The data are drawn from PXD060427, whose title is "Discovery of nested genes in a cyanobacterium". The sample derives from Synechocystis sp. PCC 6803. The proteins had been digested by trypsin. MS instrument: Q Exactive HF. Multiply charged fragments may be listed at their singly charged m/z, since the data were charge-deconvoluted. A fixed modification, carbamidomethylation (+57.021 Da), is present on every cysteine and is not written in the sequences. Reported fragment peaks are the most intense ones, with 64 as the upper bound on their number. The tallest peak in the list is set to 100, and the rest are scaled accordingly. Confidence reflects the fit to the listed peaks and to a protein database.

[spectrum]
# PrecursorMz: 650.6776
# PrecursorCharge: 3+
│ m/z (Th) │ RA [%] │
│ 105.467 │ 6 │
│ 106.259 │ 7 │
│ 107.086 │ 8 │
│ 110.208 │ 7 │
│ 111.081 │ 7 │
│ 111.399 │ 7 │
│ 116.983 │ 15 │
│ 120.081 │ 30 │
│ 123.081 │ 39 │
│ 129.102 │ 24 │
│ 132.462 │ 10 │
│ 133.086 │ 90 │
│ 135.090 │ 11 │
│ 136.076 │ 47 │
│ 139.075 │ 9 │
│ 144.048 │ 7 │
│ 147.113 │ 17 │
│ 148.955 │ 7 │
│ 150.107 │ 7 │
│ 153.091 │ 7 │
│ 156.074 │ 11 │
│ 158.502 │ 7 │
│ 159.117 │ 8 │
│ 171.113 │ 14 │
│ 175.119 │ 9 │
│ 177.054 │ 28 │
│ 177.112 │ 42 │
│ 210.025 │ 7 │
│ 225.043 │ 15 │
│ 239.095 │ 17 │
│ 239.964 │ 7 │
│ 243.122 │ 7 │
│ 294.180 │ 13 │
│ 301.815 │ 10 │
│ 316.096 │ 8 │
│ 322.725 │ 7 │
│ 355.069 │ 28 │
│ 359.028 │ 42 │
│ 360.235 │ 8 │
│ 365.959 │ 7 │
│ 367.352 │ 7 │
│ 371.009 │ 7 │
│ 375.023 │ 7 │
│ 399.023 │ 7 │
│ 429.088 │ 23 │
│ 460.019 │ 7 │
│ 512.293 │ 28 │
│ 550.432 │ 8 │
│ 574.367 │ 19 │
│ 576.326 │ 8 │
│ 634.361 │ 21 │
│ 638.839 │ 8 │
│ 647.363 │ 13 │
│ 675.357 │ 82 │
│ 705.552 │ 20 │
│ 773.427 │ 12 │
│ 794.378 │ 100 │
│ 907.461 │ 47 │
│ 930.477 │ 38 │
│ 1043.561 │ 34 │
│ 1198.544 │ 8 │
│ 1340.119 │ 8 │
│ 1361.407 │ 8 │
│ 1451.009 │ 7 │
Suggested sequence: GRGQIYPTGLLSNNNAFK - 90%
Mods: none; Calculated monoisotopic mass: 1949.0119 Da; Error: -0.5 ppm; Bond coverage: 7 of 17; Protein match: Cytochrome f (petA, P26287); Position in protein: 200-217; Species: Synechocystis sp.; Neutral mass: 1949.011 Da
Peak identities:
120.081 → Imm-F
129.102 → y1-H2O
136.076 → Imm-Y
147.113 → y1
294.180 → y2
512.293 → b5
647.363 → a6
675.357 → b6
794.378 → y7
907.461 → y8
930.477 → b9
1043.561 → b10